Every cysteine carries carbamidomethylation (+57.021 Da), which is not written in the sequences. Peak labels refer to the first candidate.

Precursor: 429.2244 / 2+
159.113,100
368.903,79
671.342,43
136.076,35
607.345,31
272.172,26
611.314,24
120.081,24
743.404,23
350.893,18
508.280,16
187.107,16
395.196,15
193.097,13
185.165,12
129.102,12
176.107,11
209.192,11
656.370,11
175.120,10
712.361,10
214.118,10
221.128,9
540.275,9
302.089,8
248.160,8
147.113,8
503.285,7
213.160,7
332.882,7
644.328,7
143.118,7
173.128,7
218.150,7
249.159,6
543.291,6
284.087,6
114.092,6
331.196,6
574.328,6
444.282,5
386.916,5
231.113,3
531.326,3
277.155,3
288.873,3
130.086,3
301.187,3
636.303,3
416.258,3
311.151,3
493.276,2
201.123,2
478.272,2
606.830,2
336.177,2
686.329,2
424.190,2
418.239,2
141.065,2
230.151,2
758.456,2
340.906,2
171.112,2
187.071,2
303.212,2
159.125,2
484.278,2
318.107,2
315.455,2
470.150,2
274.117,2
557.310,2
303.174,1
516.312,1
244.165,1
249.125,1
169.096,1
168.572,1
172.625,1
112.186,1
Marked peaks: 147.113 -> y1+; 248.160 -> y2+; 395.196 -> y3+; 508.280 -> y4+; 671.342 -> y5+; 336.177 -> y5++; 187.107 -> b2+; 129.102 -> y1-H2O+; 130.086 -> y1-NH3+; 230.151 -> y2-H2O+; 331.196 -> y3-CH4SO+; 444.282 -> y4-CH4SO+; 607.345 -> y5-CH4SO+; 169.096 -> b2-H2O+; 159.113 -> a2+; 424.190 -> YLM[Oxidation] internal; 136.076 -> imm(Y)
Candidate: SVYLM[Oxidation]TK
Match confidence: 99%
Modifications: oxidation on M5; Formula: C38H64N8O12S; Theoretical neutral mass: 856.4364 Da; Mass error: -2.6 ppm; Share of listed intensity explained: 40%; Bonds covered: 5 of 6; Protein: Short-chain dehydrogenase (BSQ49_10045, A0A3Q8CAG1); Position in protein: 115-121; Protein's organism: Liquorilactobacillus hordei; Precursor neutral mass: 856.434 Da; Stretches of unproven order: S1-V2
Probable second peptide in the scan: ISLNQGPK, 2+, precursor 428.75. Ions: 201.123 -> b2+; 244.165 -> y2+; 301.187 -> y3+; 543.291 -> y5+; 656.370 -> y6+; 743.404 -> y7+

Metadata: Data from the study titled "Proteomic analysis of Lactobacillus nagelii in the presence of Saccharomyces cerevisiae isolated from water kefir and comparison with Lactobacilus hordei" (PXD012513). Sample conditions: organism: Liquorilactobacillus hordei; strain: TMW 1.1822; material: whole culture cells; treatment: none (single culture); time: 10 hour; medium: water kefir medium. The sample was digested using trypsin. Fragmentation was carried out by HCD, with Q Exactive HF as the instrument.